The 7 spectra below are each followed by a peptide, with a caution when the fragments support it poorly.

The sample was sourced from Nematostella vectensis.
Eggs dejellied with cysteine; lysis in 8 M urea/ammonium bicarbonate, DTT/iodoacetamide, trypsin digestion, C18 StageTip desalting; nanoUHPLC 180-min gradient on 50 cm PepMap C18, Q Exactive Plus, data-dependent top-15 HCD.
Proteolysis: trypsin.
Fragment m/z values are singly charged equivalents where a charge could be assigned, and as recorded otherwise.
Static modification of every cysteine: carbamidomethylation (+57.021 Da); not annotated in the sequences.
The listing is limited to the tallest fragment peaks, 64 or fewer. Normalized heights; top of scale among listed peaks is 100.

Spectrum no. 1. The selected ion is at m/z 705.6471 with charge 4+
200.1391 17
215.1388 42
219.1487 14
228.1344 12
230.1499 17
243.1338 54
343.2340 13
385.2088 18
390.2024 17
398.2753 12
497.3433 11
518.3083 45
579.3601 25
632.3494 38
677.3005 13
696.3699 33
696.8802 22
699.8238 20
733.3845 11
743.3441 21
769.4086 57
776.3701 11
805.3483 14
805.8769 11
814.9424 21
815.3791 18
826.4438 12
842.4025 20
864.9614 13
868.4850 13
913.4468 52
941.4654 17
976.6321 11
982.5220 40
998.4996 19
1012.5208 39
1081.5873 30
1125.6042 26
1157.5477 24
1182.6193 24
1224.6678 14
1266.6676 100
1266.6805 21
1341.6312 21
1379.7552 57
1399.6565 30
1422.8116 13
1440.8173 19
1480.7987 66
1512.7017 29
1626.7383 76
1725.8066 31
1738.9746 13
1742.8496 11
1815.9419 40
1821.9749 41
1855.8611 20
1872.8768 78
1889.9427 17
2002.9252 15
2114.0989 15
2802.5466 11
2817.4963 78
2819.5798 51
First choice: TKLHVKPSISTFTLGQVNVHNPFVR (prob. 99%)
Explained intensity: 38%; Precursor neutral mass: 2818.559 Da
Annotated peaks:
200.1391 17 ?
215.1388 42 ?
219.1487 14 ?
228.1344 12 ?
230.1499 17 b2
243.1338 54 ?
343.2340 13 b3
385.2088 18 y6^2
390.2024 17 ?
398.2753 12 ?
497.3433 11 ?
518.3083 45 y4
579.3601 25 b5
632.3494 38 y5
677.3005 13 ?
696.3699 33 ?
696.8802 22 ?
699.8238 20 ?
733.3845 11 ?
743.3441 21 ?
769.4086 57 y6
776.3701 11 ?
805.3483 14 ?
805.8769 11 ?
814.9424 21 ?
815.3791 18 ?
826.4438 12 y22^3
842.4025 20 ?
864.9614 13 y15^2
868.4850 13 y7
913.4468 52 ?
941.4654 17 ?
976.6321 11 ?
982.5220 40 y8
998.4996 19 ?
1012.5208 39 ?
1081.5873 30 y9
1125.6042 26 ?
1157.5477 24 ?
1182.6193 24 ?
1224.6678 14 ?
1266.6676 100 y11
1266.6805 21 ?
1341.6312 21 ?
1379.7552 57 y12
1399.6565 30 ?
1422.8116 13 b13-H2O
1440.8173 19 b13
1480.7987 66 y13
1512.7017 29 ?
1626.7383 76 ?
1725.8066 31 ?
1738.9746 13 b16
1742.8496 11 ?
1815.9419 40 y16
1821.9749 41 ?
1855.8611 20 ?
1872.8768 78 ?
1889.9427 17 ?
2002.9252 15 ?
2114.0989 15 ?
2802.5466 11 ?
2817.4963 78 ?
2819.5798 51 parent

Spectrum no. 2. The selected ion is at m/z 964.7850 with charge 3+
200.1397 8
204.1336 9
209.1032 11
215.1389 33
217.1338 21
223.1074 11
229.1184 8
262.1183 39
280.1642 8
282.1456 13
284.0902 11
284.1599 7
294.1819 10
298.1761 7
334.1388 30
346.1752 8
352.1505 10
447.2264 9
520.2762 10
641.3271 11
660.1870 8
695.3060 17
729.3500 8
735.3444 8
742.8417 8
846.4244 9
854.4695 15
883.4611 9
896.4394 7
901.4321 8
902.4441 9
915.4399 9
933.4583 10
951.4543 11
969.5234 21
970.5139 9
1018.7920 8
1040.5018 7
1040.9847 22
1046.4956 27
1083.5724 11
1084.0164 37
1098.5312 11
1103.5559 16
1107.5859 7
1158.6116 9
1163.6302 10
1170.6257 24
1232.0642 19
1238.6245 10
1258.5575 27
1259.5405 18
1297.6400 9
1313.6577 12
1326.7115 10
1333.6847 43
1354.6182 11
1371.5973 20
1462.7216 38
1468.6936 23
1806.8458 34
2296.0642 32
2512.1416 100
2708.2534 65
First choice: (ac)-AAPVSEESCLDSYDYFFRPDLLAGK (prob. 90%)
Explained intensity: 30%; Precursor neutral mass: 2891.333 Da
Annotated peaks:
200.1397 8 ?
204.1336 9 y2
209.1032 11 ?
215.1389 33 ?
217.1338 21 ?
223.1074 11 ?
229.1184 8 ?
262.1183 39 ?
280.1642 8 ?
282.1456 13 b3
284.0902 11 ?
284.1599 7 int(PVS)
294.1819 10 ?
298.1761 7 ?
334.1388 30 ?
346.1752 8 ?
352.1505 10 ?
447.2264 9 ?
520.2762 10 ?
641.3271 11 ?
660.1870 8 ?
695.3060 17 ?
729.3500 8 ?
735.3444 8 ?
742.8417 8 ?
846.4244 9 y14^2
854.4695 15 ?
883.4611 9 ?
896.4394 7 ?
901.4321 8 ?
902.4441 9 ?
915.4399 9 ?
933.4583 10 ?
951.4543 11 ?
969.5234 21 ?
970.5139 9 ?
1018.7920 8 ?
1040.5018 7 y17^2
1040.9847 22 ?
1046.4956 27 ?
1083.5724 11 ?
1084.0164 37 y18^2
1098.5312 11 ?
1103.5559 16 ?
1107.5859 7 ?
1158.6116 9 ?
1163.6302 10 ?
1170.6257 24 ?
1232.0642 19 ?
1238.6245 10 ?
1258.5575 27 ?
1259.5405 18 ?
1297.6400 9 ?
1313.6577 12 ?
1326.7115 10 y11
1333.6847 43 ?
1354.6182 11 y23^2
1371.5973 20 ?
1462.7216 38 ?
1468.6936 23 ?
1806.8458 34 y15
2296.0642 32 y19
2512.1416 100 y21
2708.2534 65 y23

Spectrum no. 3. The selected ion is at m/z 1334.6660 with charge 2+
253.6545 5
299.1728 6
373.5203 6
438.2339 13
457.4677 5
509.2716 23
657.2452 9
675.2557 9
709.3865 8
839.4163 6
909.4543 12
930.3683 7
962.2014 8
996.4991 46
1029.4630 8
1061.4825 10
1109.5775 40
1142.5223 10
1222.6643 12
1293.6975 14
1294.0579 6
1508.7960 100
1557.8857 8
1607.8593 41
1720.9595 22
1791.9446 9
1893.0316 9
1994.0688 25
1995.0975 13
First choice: DGSSGDGVTTALVSQALLSAESIAGSFK (prob. 90%)
Explained intensity: 81%; Precursor neutral mass: 2667.317 Da
Annotated peaks:
253.6545 5 ?
299.1728 6 ?
373.5203 6 ?
438.2339 13 y4
457.4677 5 ?
509.2716 23 y5
657.2452 9 b8-H2O
675.2557 9 b8
709.3865 8 y7
839.4163 6 ?
909.4543 12 ?
930.3683 7 b11-H2O
962.2014 8 ?
996.4991 46 y10
1029.4630 8 ?
1061.4825 10 b12
1109.5775 40 y11
1142.5223 10 b13-H2O
1222.6643 12 y12
1293.6975 14 y13
1294.0579 6 ?
1508.7960 100 y15
1557.8857 8 ?
1607.8593 41 y16
1720.9595 22 y17
1791.9446 9 ?
1893.0316 9 y19
1994.0688 25 y20
1995.0975 13 ?

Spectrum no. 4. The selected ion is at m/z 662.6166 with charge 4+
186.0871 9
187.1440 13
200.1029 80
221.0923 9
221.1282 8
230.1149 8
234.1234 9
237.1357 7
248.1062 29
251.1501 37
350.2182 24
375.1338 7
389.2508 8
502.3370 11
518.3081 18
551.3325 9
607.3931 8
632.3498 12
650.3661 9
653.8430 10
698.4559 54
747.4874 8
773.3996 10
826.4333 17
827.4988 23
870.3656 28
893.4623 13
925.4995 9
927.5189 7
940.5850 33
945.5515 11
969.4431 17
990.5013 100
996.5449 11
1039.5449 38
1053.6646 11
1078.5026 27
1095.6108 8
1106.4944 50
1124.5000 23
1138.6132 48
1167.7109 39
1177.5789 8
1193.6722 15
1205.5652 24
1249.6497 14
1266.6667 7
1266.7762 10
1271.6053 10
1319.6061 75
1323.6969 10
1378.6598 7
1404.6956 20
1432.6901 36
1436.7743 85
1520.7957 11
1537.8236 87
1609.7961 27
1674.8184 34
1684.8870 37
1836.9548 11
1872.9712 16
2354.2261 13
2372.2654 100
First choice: VVLGRPSWTNPRTYGTEKTFPLK (prob. 60%)
Precursor neutral mass: 2646.437 Da
Annotated peaks:
186.0871 9 ?
187.1440 13 ?
200.1029 80 ?
221.0923 9 ?
221.1282 8 ?
230.1149 8 ?
234.1234 9 ?
237.1357 7 ?
248.1062 29 ?
251.1501 37 ?
350.2182 24 ?
375.1338 7 ?
389.2508 8 ?
502.3370 11 ?
518.3081 18 ?
551.3325 9 ?
607.3931 8 ?
632.3498 12 ?
650.3661 9 ?
653.8430 10 ?
698.4559 54 ?
747.4874 8 ?
773.3996 10 ?
826.4333 17 y14^2
827.4988 23 ?
870.3656 28 ?
893.4623 13 b16^2
925.4995 9 ?
927.5189 7 ?
940.5850 33 ?
945.5515 11 ?
969.4431 17 ?
990.5013 100 ?
996.5449 11 b9
1039.5449 38 ?
1053.6646 11 ?
1078.5026 27 ?
1095.6108 8 ?
1106.4944 50 ?
1124.5000 23 ?
1138.6132 48 ?
1167.7109 39 ?
1177.5789 8 ?
1193.6722 15 ?
1205.5652 24 ?
1249.6497 14 ?
1266.6667 7 y11-H2O
1266.7762 10 ?
1271.6053 10 ?
1319.6061 75 ?
1323.6969 10 ?
1378.6598 7 ?
1404.6956 20 ?
1432.6901 36 ?
1436.7743 85 ?
1520.7957 11 y13-NH3
1537.8236 87 y13
1609.7961 27 ?
1674.8184 34 ?
1684.8870 37 b15
1836.9548 11 ?
1872.9712 16 ?
2354.2261 13 ?
2372.2654 100 ?

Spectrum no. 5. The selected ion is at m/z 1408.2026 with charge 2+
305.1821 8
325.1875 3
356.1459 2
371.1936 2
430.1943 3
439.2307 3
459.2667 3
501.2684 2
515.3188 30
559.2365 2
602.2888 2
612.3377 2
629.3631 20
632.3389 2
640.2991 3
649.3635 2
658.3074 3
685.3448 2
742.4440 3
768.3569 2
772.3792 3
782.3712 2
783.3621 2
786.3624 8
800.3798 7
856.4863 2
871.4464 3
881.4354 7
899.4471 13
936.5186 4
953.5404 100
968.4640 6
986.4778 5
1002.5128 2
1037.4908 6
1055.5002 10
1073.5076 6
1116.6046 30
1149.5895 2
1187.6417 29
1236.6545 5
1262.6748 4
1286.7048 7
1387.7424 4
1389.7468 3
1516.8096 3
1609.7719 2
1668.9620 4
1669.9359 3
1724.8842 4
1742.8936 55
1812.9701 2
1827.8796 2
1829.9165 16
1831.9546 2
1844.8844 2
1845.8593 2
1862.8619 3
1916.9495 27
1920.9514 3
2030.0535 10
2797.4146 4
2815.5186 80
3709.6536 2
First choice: VDGSGLEQLSSPEETVAYPNINPITGK (prob. 99%)
Explained intensity: 73%; Precursor neutral mass: 2814.391 Da
Annotated peaks:
305.1821 8 y3
325.1875 3 int(PNI)
356.1459 2 int(PEE)
371.1936 2 int(LEQ)
430.1943 3 ?
439.2307 3 int(PNIN)
459.2667 3 ?
501.2684 2 ?
515.3188 30 y5
559.2365 2 ?
602.2888 2 ?
612.3377 2 y6-NH3
629.3631 20 y6
632.3389 2 ?
640.2991 3 b7-H2O
649.3635 2 int(PNINPI)
658.3074 3 b7
685.3448 2 ?
742.4440 3 y7
768.3569 2 b8-H2O
772.3792 3 ?
782.3712 2 ?
783.3621 2 ?
786.3624 8 b8
800.3798 7 ?
856.4863 2 y8
871.4464 3 a9
881.4354 7 b9-H2O
899.4471 13 b9
936.5186 4 y9-NH3
953.5404 100 y9
968.4640 6 b10-H2O
986.4778 5 b10
1002.5128 2 ?
1037.4908 6 ?
1055.5002 10 b11-H2O
1073.5076 6 b11
1116.6046 30 y10
1149.5895 2 ?
1187.6417 29 y11
1236.6545 5 ?
1262.6748 4 ?
1286.7048 7 y12
1387.7424 4 y13
1389.7468 3 ?
1516.8096 3 y14
1609.7719 2 ?
1668.9620 4 ?
1669.9359 3 ?
1724.8842 4 y16-H2O
1742.8936 55 y16
1812.9701 2 ?
1827.8796 2 ?
1829.9165 16 y17
1831.9546 2 ?
1844.8844 2 ?
1845.8593 2 ?
1862.8619 3 b18
1916.9495 27 y18
1920.9514 3 ?
2030.0535 10 y19
2797.4146 4 ?
2815.5186 80 ?
3709.6536 2 ?

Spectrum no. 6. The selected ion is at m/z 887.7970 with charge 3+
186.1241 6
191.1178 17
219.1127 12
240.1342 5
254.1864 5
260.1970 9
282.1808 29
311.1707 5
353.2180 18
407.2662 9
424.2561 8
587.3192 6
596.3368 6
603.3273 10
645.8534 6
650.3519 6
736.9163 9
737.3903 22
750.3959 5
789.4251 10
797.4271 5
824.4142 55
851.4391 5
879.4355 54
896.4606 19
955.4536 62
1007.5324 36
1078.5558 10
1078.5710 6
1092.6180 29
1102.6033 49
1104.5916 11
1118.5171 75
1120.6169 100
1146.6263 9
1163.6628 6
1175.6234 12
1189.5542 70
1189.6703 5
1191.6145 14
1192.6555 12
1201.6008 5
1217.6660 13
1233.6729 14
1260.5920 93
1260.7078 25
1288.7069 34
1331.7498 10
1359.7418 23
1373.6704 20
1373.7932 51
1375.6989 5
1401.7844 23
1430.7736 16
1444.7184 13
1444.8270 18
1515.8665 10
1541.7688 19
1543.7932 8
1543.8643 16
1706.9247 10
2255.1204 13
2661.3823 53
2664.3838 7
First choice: AFLDRFEKLPAIAAYMSSNEFIK (prob. 99%)
Explained intensity: 82%; Precursor neutral mass: 2660.369 Da
Annotated peaks:
186.1241 6 ?
191.1178 17 a2
219.1127 12 b2
240.1342 5 ?
254.1864 5 ?
260.1970 9 y2
282.1808 29 int(LPA)
311.1707 5 ?
353.2180 18 int(PAIA)
407.2662 9 y3
424.2561 8 int(PAIAA)
587.3192 6 int(PAIAAY)
596.3368 6 ?
603.3273 10 b5
645.8534 6 ?
650.3519 6 y5
736.9163 9 b13^2
737.3903 22 y6
750.3959 5 b6
789.4251 10 ?
797.4271 5 ?
824.4142 55 y7
851.4391 5 a7
879.4355 54 b7
896.4606 19 ?
955.4536 62 y8
1007.5324 36 b8
1078.5558 10 ?
1078.5710 6 ?
1092.6180 29 a9
1102.6033 49 b9-H2O
1104.5916 11 ?
1118.5171 75 y9
1120.6169 100 b9
1146.6263 9 ?
1163.6628 6 ?
1175.6234 12 ?
1189.5542 70 y10
1189.6703 5 a10
1191.6145 14 ?
1192.6555 12 ?
1201.6008 5 b21^2
1217.6660 13 b10
1233.6729 14 ?
1260.5920 93 y11
1260.7078 25 a11
1288.7069 34 b11
1331.7498 10 ?
1359.7418 23 ?
1373.6704 20 y12
1373.7932 51 a12
1375.6989 5 ?
1401.7844 23 b12
1430.7736 16 ?
1444.7184 13 y13
1444.8270 18 ?
1515.8665 10 a14
1541.7688 19 y14
1543.7932 8 ?
1543.8643 16 b14
1706.9247 10 b15
2255.1204 13 b20
2661.3823 53 parent
2664.3838 7 ?

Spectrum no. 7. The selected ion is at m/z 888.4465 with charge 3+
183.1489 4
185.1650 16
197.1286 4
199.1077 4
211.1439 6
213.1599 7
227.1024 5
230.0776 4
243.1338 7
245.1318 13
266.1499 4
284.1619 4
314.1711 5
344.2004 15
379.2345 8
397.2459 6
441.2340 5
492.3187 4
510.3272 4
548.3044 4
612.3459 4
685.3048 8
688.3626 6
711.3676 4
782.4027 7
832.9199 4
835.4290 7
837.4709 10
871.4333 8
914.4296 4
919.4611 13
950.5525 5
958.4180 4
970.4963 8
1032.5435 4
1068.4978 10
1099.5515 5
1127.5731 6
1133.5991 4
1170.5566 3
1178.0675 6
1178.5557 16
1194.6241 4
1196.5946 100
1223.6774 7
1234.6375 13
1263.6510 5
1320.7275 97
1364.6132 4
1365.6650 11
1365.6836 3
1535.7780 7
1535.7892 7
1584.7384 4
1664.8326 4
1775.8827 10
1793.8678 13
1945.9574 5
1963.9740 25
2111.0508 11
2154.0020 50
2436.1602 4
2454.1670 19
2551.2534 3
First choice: IPVSLPTELEDCIPEVEEFYRK (prob. 99%)
Explained intensity: 38%; Precursor neutral mass: 2662.318 Da
Annotated peaks:
183.1489 4 a2
185.1650 16 ?
197.1286 4 ?
199.1077 4 ?
211.1439 6 b2
213.1599 7 ?
227.1024 5 ?
230.0776 4 ?
243.1338 7 ?
245.1318 13 ?
266.1499 4 int(PVS-H2O)
284.1619 4 int(PVS)
314.1711 5 ?
344.2004 15 ?
379.2345 8 b4-H2O
397.2459 6 b4
441.2340 5 int(LPTE)
492.3187 4 b5-H2O
510.3272 4 b5
548.3044 4 ?
612.3459 4 ?
685.3048 8 int(PTELED)
688.3626 6 ?
711.3676 4 ?
782.4027 7 ?
832.9199 4 ?
835.4290 7 ?
837.4709 10 b8
871.4333 8 y6
914.4296 4 ?
919.4611 13 ?
950.5525 5 b9
958.4180 4 ?
970.4963 8 y7
1032.5435 4 ?
1068.4978 10 y17-H2O^2
1099.5515 5 y8
1127.5731 6 ?
1133.5991 4 ?
1170.5566 3 ?
1178.0675 6 ?
1178.5557 16 ?
1194.6241 4 b11
1196.5946 100 y9
1223.6774 7 ?
1234.6375 13 ?
1263.6510 5 ?
1320.7275 97 ?
1364.6132 4 ?
1365.6650 11 ?
1365.6836 3 ?
1535.7780 7 ?
1535.7892 7 ?
1584.7384 4 y12
1664.8326 4 ?
1775.8827 10 ?
1793.8678 13 ?
1945.9574 5 ?
1963.9740 25 ?
2111.0508 11 ?
2154.0020 50 y17
2436.1602 4 y20-NH3
2454.1670 19 ?
2551.2534 3 ?